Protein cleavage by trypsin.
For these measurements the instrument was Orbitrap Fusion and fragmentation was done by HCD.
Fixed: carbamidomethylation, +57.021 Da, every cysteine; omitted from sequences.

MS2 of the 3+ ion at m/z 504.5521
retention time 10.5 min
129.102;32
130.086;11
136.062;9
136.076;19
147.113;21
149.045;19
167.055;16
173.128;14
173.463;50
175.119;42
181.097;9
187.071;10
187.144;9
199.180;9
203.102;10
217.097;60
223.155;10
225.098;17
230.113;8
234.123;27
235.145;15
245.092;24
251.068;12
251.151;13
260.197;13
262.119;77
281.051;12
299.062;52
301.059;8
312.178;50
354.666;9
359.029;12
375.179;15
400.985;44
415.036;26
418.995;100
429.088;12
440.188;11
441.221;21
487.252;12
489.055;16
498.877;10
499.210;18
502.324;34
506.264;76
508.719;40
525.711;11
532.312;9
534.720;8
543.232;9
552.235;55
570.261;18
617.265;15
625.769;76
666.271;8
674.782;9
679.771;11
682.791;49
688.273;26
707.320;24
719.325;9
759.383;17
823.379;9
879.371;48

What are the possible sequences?
FNFSHGDHEEHR
Estimated confidence: 99%

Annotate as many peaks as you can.
262.12: b(2), 625.77: y(10)++, 552.24: y(9)++, 312.18: y(2), 682.79: y(11)++, 879.37: y(7), 175.12: y(1), 508.72: y(8)++, 234.12: a(2), 245.09: b(2)-NH3, 707.32: y(5), 441.22: y(3), 570.26: y(4), 499.21: precursor-NH3+++ isotope, 440.19: y(7)++, 498.88: precursor-NH3+++, 543.23: y(9)-H2O++